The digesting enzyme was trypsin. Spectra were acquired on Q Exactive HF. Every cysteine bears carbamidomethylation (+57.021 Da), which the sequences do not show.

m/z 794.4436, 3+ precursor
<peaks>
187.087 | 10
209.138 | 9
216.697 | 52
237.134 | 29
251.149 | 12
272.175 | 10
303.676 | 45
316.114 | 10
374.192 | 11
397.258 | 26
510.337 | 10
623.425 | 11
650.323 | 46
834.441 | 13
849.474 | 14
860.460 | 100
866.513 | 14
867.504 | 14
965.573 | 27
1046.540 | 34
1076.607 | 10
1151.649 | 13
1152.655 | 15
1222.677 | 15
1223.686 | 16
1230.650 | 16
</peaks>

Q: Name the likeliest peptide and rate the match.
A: HVLGQDPLWLAWVQDLIHLK (confidence 99%)

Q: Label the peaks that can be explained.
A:
a2 209.138
b2 237.134
int(IH) 251.149
b7++ 374.192
y3 397.258
y4 510.337
y5 623.425
b6 650.323
y7-NH3 849.474
b8 860.460
y7 866.513
y8 965.573
b9 1046.540
y9 1151.649
y9 M+1 1152.655
y10 1222.677
y10 M+1 1223.686
b11 1230.650

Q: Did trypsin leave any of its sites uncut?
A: Zero missed sites.

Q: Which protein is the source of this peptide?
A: PTS transporter subunit EIIC (IGS65_007030, A0AAX1K1K8), residues 271 to 290.

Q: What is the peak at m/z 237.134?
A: It is b2 at m/z 237.134: the first 2 residues (HV), charge 1+.